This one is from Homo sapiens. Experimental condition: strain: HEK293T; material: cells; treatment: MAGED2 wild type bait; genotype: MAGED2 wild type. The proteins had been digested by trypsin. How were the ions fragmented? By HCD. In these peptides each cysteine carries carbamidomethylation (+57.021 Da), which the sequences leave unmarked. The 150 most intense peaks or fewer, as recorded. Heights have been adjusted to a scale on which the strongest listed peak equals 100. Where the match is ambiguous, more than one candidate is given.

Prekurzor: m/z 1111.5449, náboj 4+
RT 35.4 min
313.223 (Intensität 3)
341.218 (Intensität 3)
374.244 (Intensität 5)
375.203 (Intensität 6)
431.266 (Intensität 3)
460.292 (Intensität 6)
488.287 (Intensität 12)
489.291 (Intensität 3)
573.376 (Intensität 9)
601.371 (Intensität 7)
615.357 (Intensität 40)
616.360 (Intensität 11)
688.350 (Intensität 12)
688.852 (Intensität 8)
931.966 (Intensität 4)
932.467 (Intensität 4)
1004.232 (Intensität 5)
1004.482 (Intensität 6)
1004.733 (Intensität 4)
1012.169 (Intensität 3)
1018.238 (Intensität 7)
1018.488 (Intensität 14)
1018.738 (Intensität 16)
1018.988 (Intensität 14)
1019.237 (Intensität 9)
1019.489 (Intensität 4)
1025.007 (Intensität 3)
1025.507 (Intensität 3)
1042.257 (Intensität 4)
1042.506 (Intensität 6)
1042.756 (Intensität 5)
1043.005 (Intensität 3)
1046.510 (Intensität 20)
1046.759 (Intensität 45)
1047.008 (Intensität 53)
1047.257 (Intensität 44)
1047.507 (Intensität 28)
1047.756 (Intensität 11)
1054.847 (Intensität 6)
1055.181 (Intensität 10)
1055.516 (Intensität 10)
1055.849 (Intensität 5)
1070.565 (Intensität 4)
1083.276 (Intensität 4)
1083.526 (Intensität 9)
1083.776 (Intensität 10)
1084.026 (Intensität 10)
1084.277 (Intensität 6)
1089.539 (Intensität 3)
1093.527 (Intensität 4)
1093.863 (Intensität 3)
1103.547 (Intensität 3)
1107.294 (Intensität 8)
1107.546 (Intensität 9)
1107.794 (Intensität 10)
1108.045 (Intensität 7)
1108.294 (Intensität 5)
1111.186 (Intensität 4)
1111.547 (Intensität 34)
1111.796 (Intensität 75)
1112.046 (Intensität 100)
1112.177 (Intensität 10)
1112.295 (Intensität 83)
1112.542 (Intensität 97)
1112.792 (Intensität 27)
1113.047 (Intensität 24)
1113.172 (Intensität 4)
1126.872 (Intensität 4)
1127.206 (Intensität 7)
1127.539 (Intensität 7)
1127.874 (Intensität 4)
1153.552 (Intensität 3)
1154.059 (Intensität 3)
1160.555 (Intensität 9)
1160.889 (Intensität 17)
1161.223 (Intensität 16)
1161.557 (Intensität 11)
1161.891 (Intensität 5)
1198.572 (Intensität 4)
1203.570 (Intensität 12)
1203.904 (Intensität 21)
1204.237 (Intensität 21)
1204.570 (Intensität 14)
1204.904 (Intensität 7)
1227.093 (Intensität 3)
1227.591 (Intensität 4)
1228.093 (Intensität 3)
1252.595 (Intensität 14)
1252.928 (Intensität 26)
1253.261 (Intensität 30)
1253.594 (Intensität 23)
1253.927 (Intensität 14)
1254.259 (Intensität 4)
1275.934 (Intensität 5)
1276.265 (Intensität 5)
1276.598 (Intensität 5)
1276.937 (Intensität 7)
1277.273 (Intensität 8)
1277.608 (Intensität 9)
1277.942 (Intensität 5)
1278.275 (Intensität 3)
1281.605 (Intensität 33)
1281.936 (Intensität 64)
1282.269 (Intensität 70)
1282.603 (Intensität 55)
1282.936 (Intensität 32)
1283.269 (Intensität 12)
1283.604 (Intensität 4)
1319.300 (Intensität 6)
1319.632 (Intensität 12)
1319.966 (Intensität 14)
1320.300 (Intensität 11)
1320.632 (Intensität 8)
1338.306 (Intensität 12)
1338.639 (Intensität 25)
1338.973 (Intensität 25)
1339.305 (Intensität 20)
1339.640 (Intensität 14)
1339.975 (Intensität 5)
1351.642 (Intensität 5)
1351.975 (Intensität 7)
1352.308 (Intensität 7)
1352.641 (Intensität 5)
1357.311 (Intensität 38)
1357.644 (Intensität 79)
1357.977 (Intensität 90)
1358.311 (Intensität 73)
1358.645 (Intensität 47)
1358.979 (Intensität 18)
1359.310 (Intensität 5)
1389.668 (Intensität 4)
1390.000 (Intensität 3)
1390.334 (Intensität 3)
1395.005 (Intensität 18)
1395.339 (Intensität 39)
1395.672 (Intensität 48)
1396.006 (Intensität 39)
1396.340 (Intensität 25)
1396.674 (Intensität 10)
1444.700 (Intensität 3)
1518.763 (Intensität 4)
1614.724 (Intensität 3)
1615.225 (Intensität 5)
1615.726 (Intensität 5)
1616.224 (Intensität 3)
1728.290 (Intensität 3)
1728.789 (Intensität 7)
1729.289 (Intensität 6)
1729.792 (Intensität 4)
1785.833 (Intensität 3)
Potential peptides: {"LFIGGLSFETTDESLRSHFEQWGTLTDCVVMRDPNTKR": "99%"}
Modifications: only the fixed ones
Elemental formula: C194H300N54O62S2
Calculated monoisotopic mass: 4442.1424 Da
Error: +1.8 ppm
Explained intensity: 74%
Measured neutral mass: 4442.150 Da
Residues the ladder does not order: T11-D12, E13-H18, E20-Q21, G23-D27, C28-D33, P34-R38
Annotated peaks: 615.357: y5+, 688.350: y11++, 931.966: y16++, 1025.007: y17++, 1153.552: y19++, 1227.093: y20++, 1054.847: y26+++, 1126.872: y28+++, 1160.555: y29+++, 1203.570: y30+++, 1252.595: y31+++, 1281.605: y32+++, 1319.300: y33+++, 1338.306: y34+++, 1357.311: y35+++, 1018.238: y35++++, 1395.005: y36+++, 1046.510: y36++++, 1083.276: y37++++, 374.244: b3+, 431.266: b4+, 488.287: b5+, 601.371: b6+, 460.292: a5+, 573.376: a6+, 1107.294: parent-NH3++++, 1111.547: parent++++, 341.218: IGGL internal, 375.203: FIGG internal, 489.291: b5+ M+1, 616.360: y5+ M+1, 688.852: y11++ M+1, 932.467: y16++ M+1, 1018.488: y35++++ M+1, 1018.738: y35++++ M+2, 1018.988: y35++++ M+3, 1025.507: y17++ M+1, 1046.759: y36++++ M+1, 1047.008: y36++++ M+2, 1047.257: y36++++ M+3, 1055.181: y26+++ M+1, 1055.516: y26+++ M+2, 1055.849: y26+++ M+3, 1083.526: y37++++ M+1, 1083.776: y37++++ M+2, 1084.026: y37++++ M+3, 1107.546: parent-NH3++++ M+1, 1107.794: parent-NH3++++ M+2, 1108.045: parent-NH3++++ M+3, 1111.796: parent++++ M+1, 1112.046: parent++++ M+2, 1112.295: parent++++ M+3, 1127.206: y28+++ M+1, 1127.539: y28+++ M+2, 1127.874: y28+++ M+3, 1154.059: y19++ M+1, 1160.889: y29+++ M+1, 1161.223: y29+++ M+2, 1161.557: y29+++ M+3, 1203.904: y30+++ M+1, 1204.237: y30+++ M+2, 1204.570: y30+++ M+3, 1227.591: y20++ M+1, 1228.093: y20++ M+2, 1252.928: y31+++ M+1, 1253.261: y31+++ M+2, 1253.594: y31+++ M+3, 1281.936: y32+++ M+1, 1282.269: y32+++ M+2, 1282.603: y32+++ M+3, 1319.632: y33+++ M+1, 1319.966: y33+++ M+2, 1320.300: y33+++ M+3, 1338.639: y34+++ M+1, 1338.973: y34+++ M+2, 1339.305: y34+++ M+3, 1357.644: y35+++ M+1, 1357.977: y35+++ M+2, 1358.311: y35+++ M+3, 1395.339: y36+++ M+1, 1395.672: y36+++ M+2, 1396.006: y36+++ M+3